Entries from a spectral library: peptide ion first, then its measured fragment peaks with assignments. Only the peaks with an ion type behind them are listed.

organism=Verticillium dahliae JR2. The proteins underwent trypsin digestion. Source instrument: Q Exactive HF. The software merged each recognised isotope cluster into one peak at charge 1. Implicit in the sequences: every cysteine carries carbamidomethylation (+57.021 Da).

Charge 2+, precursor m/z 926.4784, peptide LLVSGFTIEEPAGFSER
175.1192:137 [y1]
187.1077:51 [internal-VS]
199.1805:460 [a2]
227.1755:619 [b2]
244.1289:40 [internal-VSG]
292.1296:100 [internal-SGF]
326.2453:48 [b3]
391.1979:95 [y3]
393.1779:44 [internal-SGFT]
595.2842:95 [y5]
718.4119:33 [b7]
746.3484:55 [y7-NH3]
763.3746:1000 [y7]
813.4890:30 [b8-H2O]
892.4209:416 [y8]
1003.4442:52 [y9-H2O]
1021.4587:956 [y9]
1134.5409:559 [y10]
1235.5900:926 [y11]
1382.6637:190 [y12]
1439.6815:330 [y13]
1526.7123:724 [y14]
Est. probability: 99%